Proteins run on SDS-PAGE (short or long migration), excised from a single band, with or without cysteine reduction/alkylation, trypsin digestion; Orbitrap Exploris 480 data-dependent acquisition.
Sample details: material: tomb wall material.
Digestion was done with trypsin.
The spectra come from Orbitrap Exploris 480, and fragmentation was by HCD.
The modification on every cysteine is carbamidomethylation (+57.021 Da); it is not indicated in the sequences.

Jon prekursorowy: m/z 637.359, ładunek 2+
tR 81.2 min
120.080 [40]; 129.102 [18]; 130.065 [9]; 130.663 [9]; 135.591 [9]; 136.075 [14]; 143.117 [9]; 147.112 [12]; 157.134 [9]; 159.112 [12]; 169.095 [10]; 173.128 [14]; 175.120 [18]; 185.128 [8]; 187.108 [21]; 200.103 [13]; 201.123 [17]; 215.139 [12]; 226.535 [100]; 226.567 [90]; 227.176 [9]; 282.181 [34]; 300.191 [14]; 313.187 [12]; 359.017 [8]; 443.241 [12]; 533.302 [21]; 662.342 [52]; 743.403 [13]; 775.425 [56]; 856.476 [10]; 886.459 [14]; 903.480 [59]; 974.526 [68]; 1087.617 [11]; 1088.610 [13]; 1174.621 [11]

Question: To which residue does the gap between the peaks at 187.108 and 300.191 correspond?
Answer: Between the peaks lies a gap of 113.083, matching leucine or isoleucine (L/I), for which the residue mass is 113.084.

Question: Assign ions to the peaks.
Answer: {"internal LA-28": 157.134, "a2": 159.112, "b2-18": 169.095, "internal SL-28": 173.128, "y1": 175.120, "internal LA": 185.128, "b2": 187.108, "internal AQ": 200.103, "internal SL": 201.123, "b3-18": 282.181, "b3": 300.191, "internal LAQ": 313.187, "y8-18^2": 443.241, "y5": 533.302, "y6": 662.342, "y7": 775.425, "y8-17": 886.459, "y8": 903.480, "y9": 974.526, "y10": 1087.617, "y11": 1174.621}

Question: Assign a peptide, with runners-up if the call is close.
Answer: VSLAQLESALSR (confidence 0.99)

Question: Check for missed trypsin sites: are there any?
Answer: Zero.

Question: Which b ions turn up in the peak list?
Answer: b2 and b3.

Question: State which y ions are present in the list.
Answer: y1, y5, y6, y7, y8, y9, y10 and y11.